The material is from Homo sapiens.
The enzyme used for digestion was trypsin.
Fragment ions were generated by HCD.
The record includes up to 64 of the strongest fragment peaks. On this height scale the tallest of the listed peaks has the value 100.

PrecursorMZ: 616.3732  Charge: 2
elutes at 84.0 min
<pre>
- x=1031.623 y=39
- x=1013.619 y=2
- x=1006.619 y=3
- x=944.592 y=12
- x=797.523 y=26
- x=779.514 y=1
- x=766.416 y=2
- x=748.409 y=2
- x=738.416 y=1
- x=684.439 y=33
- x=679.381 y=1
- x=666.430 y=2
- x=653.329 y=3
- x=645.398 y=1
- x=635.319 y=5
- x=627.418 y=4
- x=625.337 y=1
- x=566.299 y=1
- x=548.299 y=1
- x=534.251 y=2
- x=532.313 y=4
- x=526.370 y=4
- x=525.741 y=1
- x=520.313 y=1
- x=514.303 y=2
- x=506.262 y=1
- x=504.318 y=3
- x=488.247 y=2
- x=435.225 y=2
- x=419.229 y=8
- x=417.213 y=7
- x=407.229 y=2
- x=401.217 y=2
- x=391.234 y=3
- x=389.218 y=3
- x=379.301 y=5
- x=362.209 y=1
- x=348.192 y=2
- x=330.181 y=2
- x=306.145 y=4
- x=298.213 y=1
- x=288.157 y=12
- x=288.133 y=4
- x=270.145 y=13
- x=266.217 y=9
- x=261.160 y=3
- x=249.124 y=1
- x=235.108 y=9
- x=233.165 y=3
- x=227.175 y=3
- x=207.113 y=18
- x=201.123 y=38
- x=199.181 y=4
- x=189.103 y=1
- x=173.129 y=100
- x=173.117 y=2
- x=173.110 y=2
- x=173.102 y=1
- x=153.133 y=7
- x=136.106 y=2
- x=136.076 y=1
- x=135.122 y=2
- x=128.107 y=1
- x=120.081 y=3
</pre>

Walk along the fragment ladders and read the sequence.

The neutral mass of the precursor (m/z 616.3732, 2+) is 1230.732 Da.

y series, read from the C-terminus, starting from water plus a proton (19.018):
y1 153.133: +134.115 = K(+6.02)
y2 266.217: +113.084 = L/I
y3 379.301: +113.084 = L/I
y4 526.370: +147.069 = F
y5 627.418: +101.048 = T
y6 684.439: +57.021 = G
y7 797.523: +113.084 = L/I
y8 944.592: +147.069 = F
y9 1031.623: +87.031 = S
Last y -> MH+ (whole peptide): 200.12 = a gap that could be L/I + S, or T + V

b series | from N-terminus | start H+ (1.007):
b2 201.123: +200.116 = a gap that could be L/I + S, or T + V
b3 288.157: +87.034 = S
b4 435.225: +147.068 = F

Putting the steps together: (200.116 Da)SFLGTFLLK(+6). This is not a full sequence. Mass does not tell L from I, so L stands for either.

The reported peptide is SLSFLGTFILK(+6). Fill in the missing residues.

200.116 Da is SL, whose residues add up to 200.116.
Peptide mass: 1230.732 Da (calculated).

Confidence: 0.99
Explained peaks: 120.081 immonium F, 135.122 y1-H2O, 136.106 y1-NH3, 153.133 y1, 173.129 a2, 199.181 int(IL-CO), 201.123 b2, 207.113 int(SF-CO), 227.175 int(IL), 233.165 int(FL-CO), 235.108 int(SF), 249.124 int(TF), 261.160 int(FL), 266.217 y2, 270.145 b3-H2O, 288.133 int(GTF-H2O), 288.157 b3, 306.145 int(GTF), 330.181 int(LSF-H2O), 348.192 int(LSF), 362.209 int(TFI), 379.301 y3, 407.229 a4, 417.213 b4-H2O, 419.229 int(FLGT), 435.225 b4, 526.370 y4, 627.418 y5, 666.430 y6-H2O, 684.439 y6, 779.514 y7-H2O, 797.523 y7, 944.592 y8, 1013.619 y9-H2O, 1031.623 y9